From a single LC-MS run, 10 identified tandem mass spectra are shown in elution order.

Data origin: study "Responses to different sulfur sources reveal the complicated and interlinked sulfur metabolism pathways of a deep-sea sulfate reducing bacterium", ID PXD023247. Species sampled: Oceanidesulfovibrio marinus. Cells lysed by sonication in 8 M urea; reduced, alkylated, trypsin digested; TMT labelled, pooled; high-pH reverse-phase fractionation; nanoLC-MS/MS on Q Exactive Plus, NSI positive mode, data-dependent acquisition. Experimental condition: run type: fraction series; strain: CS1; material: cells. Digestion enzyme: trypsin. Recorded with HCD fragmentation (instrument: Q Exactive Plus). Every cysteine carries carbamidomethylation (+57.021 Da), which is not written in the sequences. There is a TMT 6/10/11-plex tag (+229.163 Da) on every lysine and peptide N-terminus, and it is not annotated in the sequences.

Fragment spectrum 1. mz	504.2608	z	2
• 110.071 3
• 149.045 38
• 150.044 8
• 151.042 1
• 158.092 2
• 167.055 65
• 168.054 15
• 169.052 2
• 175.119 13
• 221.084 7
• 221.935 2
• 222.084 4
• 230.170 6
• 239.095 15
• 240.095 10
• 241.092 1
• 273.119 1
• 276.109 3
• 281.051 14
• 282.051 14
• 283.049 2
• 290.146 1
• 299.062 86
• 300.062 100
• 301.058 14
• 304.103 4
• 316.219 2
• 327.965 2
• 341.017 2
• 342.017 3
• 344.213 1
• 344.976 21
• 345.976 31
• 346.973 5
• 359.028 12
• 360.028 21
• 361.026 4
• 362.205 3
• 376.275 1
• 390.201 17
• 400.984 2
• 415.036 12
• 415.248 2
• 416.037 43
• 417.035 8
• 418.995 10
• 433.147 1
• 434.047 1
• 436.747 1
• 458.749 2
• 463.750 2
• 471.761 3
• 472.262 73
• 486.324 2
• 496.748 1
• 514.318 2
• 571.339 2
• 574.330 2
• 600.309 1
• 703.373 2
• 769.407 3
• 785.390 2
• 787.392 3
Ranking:
1. NAVGM[+15.9949]DR (90%)
What each peak is: 472.262 [p-CH4SO++], 239.095 [y4-NH3++], 175.119 [y1], 230.170 [cleaved tag], 769.407 [b6-CH4SO], 514.318 [b3], 158.092 [y1-NH3], 486.324 [a3], 415.248 [b2], 571.339 [b4], 316.219 [a1], 344.213 [b1], 273.119 [y2-NH3], 600.309 [y6-CH4SO], 290.146 [y2]

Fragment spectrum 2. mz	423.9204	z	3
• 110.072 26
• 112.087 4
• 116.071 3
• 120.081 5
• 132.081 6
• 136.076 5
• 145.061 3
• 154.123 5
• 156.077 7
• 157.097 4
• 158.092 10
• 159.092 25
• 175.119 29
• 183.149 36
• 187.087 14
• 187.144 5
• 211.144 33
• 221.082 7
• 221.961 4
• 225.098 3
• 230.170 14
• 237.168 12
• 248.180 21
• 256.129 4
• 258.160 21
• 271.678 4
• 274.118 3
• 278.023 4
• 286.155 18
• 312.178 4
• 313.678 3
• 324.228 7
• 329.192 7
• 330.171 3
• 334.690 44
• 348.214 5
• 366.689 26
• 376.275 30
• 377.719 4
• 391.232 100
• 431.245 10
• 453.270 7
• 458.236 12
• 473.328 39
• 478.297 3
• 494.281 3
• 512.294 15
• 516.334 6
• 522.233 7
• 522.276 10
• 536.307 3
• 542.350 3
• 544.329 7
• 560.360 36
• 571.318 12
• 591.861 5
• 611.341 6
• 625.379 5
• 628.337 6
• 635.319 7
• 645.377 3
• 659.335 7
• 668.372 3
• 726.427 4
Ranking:
1. SGGITISHLR (90%)
What each peak is: 175.119 [y1], 110.072 [imm H], 512.294 [y4], 230.170 [cleaved tag], 158.092 [y1-NH3], 431.245 [b3], 544.329 [b4], 516.334 [a4], 625.379 [y5], 726.427 [y6], 112.087 [imm R-NH3], 645.377 [b5], 494.281 [y4-H2O]

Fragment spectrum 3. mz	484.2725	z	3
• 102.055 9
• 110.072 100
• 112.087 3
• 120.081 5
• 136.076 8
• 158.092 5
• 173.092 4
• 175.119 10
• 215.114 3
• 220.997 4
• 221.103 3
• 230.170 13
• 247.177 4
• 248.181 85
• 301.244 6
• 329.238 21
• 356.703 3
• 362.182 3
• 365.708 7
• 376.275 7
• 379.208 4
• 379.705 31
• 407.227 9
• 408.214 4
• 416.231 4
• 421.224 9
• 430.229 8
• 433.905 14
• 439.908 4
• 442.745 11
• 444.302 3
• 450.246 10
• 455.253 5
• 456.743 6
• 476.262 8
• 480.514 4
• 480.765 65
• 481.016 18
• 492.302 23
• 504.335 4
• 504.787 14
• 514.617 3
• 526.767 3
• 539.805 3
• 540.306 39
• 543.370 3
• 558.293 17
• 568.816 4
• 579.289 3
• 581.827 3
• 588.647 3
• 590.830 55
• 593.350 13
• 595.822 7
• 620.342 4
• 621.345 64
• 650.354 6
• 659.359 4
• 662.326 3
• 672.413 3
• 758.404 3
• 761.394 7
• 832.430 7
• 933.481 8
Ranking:
1. ITVEDCQK (90%)
What each peak is: 230.170 [cleaved tag], 102.055 [imm E], 376.275 [y1], 504.335 [y2], 444.302 [b2], 543.370 [b3], 672.413 [b4]

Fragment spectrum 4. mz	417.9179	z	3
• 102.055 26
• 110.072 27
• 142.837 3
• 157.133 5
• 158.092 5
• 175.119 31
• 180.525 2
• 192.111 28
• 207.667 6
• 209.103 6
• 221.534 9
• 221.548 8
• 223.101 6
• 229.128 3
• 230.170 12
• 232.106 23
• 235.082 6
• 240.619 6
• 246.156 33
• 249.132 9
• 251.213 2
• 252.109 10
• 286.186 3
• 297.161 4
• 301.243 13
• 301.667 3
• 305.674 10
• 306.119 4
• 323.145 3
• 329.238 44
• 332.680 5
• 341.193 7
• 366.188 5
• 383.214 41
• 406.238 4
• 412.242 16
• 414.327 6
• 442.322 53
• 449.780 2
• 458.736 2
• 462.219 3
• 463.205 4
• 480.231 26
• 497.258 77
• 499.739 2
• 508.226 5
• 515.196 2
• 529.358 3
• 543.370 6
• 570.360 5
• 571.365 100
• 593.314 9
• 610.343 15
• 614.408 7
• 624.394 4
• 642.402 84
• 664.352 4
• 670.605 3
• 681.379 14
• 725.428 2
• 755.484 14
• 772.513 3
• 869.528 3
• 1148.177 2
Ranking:
1. VIEALNHAR (99%)
What each peak is: 571.365 [b3], 642.402 [b4], 497.258 [y4], 442.322 [b2], 329.238 [b1], 383.214 [y3], 246.156 [y2], 175.119 [y1], 192.111 [y3++], 110.072 [imm H], 102.055 [imm E], 480.231 [y4-NH3], 412.242 [p-NH3+++], 610.343 [y5], 681.379 [y6], 755.484 [b5], 301.243 [a1], 230.170 [cleaved tag], 252.109 [int(NH)], 305.674 [y5++], 249.132 [y4++], 593.314 [y5-NH3], 341.193 [y6++], 614.408 [a4], 240.619 [y4-NH3++], 414.327 [a2], 543.370 [a3], 209.103 [int(HA)], 332.680 [y6-NH3++], 366.188 [y3-NH3], 158.092 [y1-NH3], 297.161 [y5-NH3++], 664.352 [y6-NH3], 624.394 [b4-H2O], 229.128 [y2-NH3], 869.528 [b6], 323.145 [int(NHA)]

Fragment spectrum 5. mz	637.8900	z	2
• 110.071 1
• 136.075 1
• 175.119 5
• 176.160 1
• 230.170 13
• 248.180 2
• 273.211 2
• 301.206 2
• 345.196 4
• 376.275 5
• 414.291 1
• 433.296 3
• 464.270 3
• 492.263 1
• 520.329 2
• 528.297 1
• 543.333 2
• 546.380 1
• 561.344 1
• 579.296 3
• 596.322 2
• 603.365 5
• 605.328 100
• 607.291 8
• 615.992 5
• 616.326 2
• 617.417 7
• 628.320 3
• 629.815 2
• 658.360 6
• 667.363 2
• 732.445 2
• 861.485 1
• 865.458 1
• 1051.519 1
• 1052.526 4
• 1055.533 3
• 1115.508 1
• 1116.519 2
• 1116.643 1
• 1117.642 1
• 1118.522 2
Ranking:
1. AIEDAGLK (90%)
What each peak is: 230.170 [cleaved tag], 617.417 [y4], 658.360 [b4], 376.275 [y1], 301.206 [b1], 732.445 [y5], 543.333 [b3], 273.211 [a1], 414.291 [b2], 546.380 [y3], 861.485 [y6]

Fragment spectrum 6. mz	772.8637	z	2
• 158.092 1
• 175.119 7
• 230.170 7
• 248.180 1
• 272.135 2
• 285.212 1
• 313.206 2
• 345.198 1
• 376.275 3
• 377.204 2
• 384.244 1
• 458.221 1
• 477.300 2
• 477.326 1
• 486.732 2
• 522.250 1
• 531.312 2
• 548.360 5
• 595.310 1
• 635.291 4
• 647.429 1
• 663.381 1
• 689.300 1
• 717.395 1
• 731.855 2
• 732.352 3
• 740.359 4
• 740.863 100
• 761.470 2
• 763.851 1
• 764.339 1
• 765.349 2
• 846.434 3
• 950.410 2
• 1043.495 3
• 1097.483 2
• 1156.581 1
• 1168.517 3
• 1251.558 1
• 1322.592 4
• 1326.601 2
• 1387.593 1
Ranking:
1. M[+15.9949]AFWESQMNR (90%)
What each peak is: 740.863 [p-CH4SO++], 230.170 [cleaved tag], 175.119 [y1], 635.291 [y5], 1168.517 [y9], 846.434 [b5-CH4SO], 377.204 [b1], 272.135 [y2-NH3], 950.410 [y7], 531.312 [b3-CH4SO], 1097.483 [y8], 384.244 [b2-CH4SO], 595.310 [b3], 764.339 [y6], 763.851 [p-H2O++], 717.395 [b4-CH4SO], 158.092 [y1-NH3]
Probably mixed in: STGPGGGDGGALGADGVNVATK (3+), giving 376.275 [y1], 477.326 [y2], 548.360 [y3], 647.429 [y4], 761.470 [y5], 1043.495 [b11], 1156.581 [b12]

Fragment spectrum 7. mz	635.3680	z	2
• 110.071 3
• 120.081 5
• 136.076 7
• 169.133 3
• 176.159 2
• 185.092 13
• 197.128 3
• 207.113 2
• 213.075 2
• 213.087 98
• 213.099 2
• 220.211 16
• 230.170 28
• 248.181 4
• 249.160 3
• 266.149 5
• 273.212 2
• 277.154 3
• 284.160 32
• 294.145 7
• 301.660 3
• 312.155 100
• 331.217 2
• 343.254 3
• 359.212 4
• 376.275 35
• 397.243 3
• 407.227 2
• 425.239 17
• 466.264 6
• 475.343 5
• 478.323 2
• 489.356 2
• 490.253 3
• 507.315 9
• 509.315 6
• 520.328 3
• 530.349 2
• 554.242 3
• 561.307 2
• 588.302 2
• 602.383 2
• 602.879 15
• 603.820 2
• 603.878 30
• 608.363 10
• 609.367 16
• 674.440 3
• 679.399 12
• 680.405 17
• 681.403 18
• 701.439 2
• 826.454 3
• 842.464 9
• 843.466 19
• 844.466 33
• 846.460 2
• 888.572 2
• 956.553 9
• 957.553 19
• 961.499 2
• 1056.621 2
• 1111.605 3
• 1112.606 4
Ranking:
1. EMLFGSK (90%)
What each peak is: 376.275 [y1], 230.170 [cleaved tag], 120.081 [imm F], 359.212 [b1], 490.253 [b2], 520.328 [y3], 331.217 [a1]

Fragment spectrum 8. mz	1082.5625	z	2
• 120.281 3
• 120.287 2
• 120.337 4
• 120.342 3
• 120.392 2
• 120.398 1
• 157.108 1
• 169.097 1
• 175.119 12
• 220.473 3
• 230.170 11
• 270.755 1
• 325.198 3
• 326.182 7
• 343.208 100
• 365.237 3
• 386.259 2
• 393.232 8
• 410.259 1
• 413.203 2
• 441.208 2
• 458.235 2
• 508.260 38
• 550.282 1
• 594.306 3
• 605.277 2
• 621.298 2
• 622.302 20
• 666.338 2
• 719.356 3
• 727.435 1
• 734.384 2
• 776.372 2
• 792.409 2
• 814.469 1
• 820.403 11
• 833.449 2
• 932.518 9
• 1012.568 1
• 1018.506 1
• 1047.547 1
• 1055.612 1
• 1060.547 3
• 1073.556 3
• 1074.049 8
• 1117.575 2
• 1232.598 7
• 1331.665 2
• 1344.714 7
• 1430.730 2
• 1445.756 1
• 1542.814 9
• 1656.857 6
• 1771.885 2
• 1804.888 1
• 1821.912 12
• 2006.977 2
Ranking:
1. YDNPTPTVDVVIYDPAR (99%)
What each peak is: 343.208 [y3], 508.260 [b2], 622.302 [b3], 1821.912 [b14], 175.119 [y1], 820.403 [b5], 230.170 [cleaved tag], 932.518 [y8], 1542.814 [y14], 393.232 [b1], 1074.049 [p-NH3++], 1344.714 [y12], 326.182 [y3-NH3], 1232.598 [b9], 1656.857 [y15], 1073.556 [p-H2O++], 719.356 [b4], 365.237 [a1], 594.306 [a3], 325.198 [y3-H2O], 458.235 [y4], 1430.730 [b11], 792.409 [a5], 621.298 [y5], 605.277 [b3-NH3], 1117.575 [b8], 413.203 [int(PTVD)], 1771.885 [y16], 441.208 [y4-NH3], 833.449 [y7], 734.384 [y6], 1331.665 [b10], 1047.547 [y9], 1445.756 [y13], 1804.888 [b14-NH3], 169.097 [int(PA)], 1018.506 [b7], 157.108 [y1-H2O]

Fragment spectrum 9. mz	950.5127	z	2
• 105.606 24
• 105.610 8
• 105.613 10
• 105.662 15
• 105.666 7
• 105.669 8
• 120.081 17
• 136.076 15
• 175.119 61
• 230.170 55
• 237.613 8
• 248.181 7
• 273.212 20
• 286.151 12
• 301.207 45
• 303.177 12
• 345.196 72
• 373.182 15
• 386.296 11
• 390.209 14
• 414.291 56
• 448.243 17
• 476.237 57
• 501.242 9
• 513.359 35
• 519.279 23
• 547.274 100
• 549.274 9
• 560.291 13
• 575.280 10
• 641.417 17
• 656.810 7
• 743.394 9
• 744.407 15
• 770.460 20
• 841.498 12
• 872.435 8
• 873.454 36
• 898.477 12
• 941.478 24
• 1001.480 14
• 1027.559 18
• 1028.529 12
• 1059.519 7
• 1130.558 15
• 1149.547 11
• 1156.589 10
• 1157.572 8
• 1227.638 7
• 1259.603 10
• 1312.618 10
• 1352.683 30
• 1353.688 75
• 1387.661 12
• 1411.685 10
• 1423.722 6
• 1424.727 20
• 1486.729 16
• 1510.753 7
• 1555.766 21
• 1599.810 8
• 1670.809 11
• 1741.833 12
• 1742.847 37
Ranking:
1. AIVQEAADEAIAWQR (99%)
What each peak is: 175.119 [y1], 414.291 [b2], 230.170 [cleaved tag], 301.207 [b1], 873.454 [y7], 513.359 [b3], 770.460 [b5], 273.212 [a1], 1027.559 [b8], 641.417 [b4], 1486.729 [y13], 1130.558 [y10], 744.407 [y6], 560.291 [y4], 303.177 [y2], 841.498 [b6], 286.151 [y2-NH3], 1387.661 [y12], 386.296 [a2], 1259.603 [y11], 1599.810 [y14], 1227.638 [b10], 1059.519 [y9]

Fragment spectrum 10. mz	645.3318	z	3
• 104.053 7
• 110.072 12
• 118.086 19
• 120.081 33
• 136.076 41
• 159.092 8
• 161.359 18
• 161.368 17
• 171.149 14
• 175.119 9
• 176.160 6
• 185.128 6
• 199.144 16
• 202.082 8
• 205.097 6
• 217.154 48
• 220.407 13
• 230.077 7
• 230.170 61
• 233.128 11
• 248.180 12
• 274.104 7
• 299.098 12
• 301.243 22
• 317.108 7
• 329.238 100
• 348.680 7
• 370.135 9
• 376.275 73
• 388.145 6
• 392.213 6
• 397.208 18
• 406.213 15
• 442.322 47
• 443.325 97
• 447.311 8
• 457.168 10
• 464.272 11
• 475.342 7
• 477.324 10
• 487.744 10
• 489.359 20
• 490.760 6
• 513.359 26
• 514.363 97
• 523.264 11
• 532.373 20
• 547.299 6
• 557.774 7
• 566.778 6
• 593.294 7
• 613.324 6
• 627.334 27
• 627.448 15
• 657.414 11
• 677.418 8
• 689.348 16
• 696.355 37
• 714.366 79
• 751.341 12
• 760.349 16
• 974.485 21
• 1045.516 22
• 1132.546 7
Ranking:
1. YAYSPYASADNSVVVV (99%)
What each peak is: 714.366 [b4], 230.170 [cleaved tag], 217.154 [y2], 136.076 [imm Y], 696.355 [b4-H2O], 627.334 [b3], 1045.516 [b7], 974.485 [b6], 118.086 [y1], 199.144 [y2-H2O], 299.098 [int(DNS-H2O)], 464.272 [b2], 317.108 [int(DNS)], 1132.546 [b8], 274.104 [int(SAD)], 388.145 [int(SADN)]